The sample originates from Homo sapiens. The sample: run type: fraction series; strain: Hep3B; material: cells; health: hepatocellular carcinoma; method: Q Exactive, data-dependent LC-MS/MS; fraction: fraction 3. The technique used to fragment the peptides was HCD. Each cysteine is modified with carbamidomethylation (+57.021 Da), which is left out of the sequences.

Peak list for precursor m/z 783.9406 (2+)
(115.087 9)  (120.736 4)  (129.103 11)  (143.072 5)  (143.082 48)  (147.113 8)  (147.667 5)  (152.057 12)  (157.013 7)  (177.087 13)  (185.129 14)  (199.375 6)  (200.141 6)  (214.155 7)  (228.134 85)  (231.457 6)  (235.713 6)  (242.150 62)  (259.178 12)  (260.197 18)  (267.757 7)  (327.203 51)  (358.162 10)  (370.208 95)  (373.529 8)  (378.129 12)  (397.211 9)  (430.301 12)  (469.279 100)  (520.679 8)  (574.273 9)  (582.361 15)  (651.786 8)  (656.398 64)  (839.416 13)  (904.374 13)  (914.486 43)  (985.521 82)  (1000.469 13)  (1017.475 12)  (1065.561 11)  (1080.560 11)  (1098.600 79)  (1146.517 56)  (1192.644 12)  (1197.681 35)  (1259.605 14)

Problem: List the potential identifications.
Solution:
  [Carbamyl]-VVQVLAEEPEAVLK, 0.99

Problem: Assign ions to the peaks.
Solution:
ion	m/z
b4	469.279
b3	370.208
internal-VQ	228.134
y9	985.521
y10	1098.600
y6	656.398
b2	242.150
internal-VQV	327.203
b1	143.082
y8	914.486
y11	1197.681
y2	260.197
b5	582.361
internal-LA	185.129
y4	430.301
y1-H2O	129.103
a1	115.087
internal-PEAV	397.211
y1	147.113
a2	214.155
internal-VQ-CO	200.141

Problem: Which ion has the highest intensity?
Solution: Ion b4 is the peak at m/z 469.279: the first 4 residues (VVQV), charge 1+.

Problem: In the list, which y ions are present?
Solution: y1, y2, y4, y6, y8, y9, y10 and y11.

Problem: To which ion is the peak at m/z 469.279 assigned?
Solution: Identity of m/z 469.279: b4 - the first 4 residues (VVQV), charge 1+.

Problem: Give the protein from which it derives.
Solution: Fatty acid synthase (FASN, P49327), residues 1853 to 1866.